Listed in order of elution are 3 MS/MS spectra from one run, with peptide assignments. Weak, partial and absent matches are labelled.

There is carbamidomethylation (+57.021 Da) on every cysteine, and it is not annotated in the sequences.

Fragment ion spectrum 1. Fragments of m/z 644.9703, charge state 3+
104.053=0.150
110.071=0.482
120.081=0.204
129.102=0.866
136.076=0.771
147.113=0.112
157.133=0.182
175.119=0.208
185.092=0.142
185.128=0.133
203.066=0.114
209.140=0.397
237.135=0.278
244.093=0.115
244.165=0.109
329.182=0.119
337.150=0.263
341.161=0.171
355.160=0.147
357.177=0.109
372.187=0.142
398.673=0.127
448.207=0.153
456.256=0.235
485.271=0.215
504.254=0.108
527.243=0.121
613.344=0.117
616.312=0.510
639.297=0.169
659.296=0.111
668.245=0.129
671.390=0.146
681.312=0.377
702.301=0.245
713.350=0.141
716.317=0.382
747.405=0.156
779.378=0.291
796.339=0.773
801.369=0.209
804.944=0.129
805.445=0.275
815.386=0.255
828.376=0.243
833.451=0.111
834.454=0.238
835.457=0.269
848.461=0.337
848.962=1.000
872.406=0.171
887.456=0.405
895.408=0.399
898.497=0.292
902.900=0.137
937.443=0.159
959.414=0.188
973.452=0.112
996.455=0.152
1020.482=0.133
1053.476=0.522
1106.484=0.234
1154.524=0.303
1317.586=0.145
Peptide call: KGADIMYTGTVDCW(+31.99)RK (prob. 0.90)
Mass error: +1.1 ppm
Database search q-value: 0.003
Fragment ions:
y1-H2O 129.102
y5 796.339
imm. Y 136.076
y8 1053.476
b6 616.312
y6 895.408
y4 681.312
y9 1154.524
b7 779.378
b5 485.271
b3-H2O²⁺ 120.081
y4²⁺ 341.161
precursor-NH3³⁺ 639.297
b9 937.443
y6²⁺ 448.207
y7 996.455
imm. M 104.053
b4-NH3 355.160
y10 1317.586
b4 372.187
y15²⁺ 902.900
b10-H2O 1020.482
y5²⁺ 398.673
y8²⁺ 527.243
int. GAD 244.093
y1 147.113
y10²⁺ 659.296
int. GADI 357.177
y3-NH3 504.254

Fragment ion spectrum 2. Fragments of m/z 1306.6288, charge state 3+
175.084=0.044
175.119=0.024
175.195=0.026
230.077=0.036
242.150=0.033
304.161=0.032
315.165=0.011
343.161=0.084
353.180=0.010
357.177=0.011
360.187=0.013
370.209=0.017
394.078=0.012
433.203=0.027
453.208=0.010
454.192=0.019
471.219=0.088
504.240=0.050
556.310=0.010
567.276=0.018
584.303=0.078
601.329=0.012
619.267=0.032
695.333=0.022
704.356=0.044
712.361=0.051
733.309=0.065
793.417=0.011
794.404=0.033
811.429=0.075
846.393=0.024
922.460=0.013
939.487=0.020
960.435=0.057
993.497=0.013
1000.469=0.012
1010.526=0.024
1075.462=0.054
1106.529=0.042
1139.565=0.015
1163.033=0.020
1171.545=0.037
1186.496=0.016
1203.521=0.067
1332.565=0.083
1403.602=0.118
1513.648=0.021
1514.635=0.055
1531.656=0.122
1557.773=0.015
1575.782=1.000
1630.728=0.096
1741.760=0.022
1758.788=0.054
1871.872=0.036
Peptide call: ELEEKM(+15.99)VSLLQEKN(+0.98)DLQLQVQAEQDNLNDAEER with an M+2 precursor (prob. 0.45) / ELEEKM(+15.99)VSLLQ(+0.98)EKNDLQLQVQAEQDNLNDAEER with an M+2 precursor (prob. 0.30) / ELEEKM(+15.99)VSLLQEKNDLQLQVQAEQDNLNDAEER with an M+3 precursor (prob. 0.10)
Protein: Myosin-6 (MYH6, P13533)
Organism: Homo sapiens
Fragment ions for the first candidate:
y13 1531.656
y12 1403.602
y14 1630.728
int. QDNL 471.219
int. DNL 343.161
y11 1332.565
y10 1203.521
y6 733.309
y8 960.435
y13-NH3 1514.635
y9 1075.462
y15 1758.788
y4 504.240
y16 1871.872
y2 304.161
y5 619.267
y3 433.203
y7 846.393
y1 175.119
y15-NH3 1741.760
y13-H2O 1513.648
y20-H2O²⁺ 1163.033
int. QLQ 370.209
y10-NH3 1186.496
y17²⁺ 1000.469
int. DLQ 357.177

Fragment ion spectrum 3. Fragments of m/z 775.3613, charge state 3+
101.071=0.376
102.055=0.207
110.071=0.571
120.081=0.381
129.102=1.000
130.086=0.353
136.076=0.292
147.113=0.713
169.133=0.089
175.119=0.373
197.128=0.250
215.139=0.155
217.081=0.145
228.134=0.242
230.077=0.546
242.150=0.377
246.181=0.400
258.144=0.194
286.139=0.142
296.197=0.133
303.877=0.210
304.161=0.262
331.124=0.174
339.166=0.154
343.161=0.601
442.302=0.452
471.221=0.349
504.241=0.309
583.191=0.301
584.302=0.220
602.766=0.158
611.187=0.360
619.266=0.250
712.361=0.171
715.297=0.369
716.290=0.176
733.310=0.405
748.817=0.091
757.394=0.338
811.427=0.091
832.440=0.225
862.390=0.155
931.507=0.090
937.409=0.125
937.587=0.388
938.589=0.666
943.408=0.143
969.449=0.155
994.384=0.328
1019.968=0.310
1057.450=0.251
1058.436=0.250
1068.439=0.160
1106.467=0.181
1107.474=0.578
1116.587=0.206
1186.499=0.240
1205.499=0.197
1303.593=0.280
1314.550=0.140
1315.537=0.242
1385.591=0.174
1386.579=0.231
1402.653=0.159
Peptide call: no reliable match

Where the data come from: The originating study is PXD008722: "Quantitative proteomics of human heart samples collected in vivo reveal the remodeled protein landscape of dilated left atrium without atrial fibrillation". Organism of origin: Homo sapiens. Recorded for this sample: material: right atrium biopsy; clinical group: mitral valve regurgitation; fraction: 9. Proteins were subjected to digestion with trypsin. The instrument in this experiment was Q Exactive; ions were fragmented by HCD.